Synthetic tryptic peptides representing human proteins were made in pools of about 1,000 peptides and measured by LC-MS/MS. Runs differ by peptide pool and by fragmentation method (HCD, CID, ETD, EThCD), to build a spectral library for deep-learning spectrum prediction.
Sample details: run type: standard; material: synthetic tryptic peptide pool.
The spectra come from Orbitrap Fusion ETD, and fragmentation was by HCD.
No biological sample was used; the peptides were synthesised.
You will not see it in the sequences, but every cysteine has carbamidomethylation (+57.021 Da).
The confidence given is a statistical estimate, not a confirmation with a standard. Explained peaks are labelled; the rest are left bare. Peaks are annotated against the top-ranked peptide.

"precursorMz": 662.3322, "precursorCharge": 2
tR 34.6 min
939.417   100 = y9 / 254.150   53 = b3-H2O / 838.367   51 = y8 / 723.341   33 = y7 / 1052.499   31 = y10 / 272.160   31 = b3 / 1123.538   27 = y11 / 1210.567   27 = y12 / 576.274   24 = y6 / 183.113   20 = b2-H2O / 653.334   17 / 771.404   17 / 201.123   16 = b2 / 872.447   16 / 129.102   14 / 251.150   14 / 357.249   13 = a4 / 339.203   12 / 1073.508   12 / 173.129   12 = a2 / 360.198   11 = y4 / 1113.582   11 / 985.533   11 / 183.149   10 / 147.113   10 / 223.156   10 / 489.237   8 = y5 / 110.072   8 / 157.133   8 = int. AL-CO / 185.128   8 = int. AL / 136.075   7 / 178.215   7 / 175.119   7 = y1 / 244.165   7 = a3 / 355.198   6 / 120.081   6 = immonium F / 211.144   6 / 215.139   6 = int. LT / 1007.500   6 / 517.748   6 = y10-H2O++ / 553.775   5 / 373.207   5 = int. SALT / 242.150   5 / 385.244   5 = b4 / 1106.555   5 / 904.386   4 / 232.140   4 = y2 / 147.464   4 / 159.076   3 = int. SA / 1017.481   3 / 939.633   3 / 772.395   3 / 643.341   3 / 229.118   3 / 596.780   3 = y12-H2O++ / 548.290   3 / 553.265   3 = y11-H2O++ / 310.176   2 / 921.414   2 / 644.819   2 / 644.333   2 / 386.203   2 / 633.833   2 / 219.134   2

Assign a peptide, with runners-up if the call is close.
ISALTDFSEGAGR
Assignment confidence: 99%
Also possible: none

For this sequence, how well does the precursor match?
Theoretical m/z 662.3306; mass error +2.4 ppm.

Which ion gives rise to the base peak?
The identity of the m/z 939.417 peak is y9: the last 9 residues (TDFSEGAGR), charge 1+.

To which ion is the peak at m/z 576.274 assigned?
m/z 576.274 = y6; the last 6 residues (SEGAGR), charge 1+.

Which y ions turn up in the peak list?
y1, y2, y4, y5, y6, y7, y8, y9, y10, y11 and y12.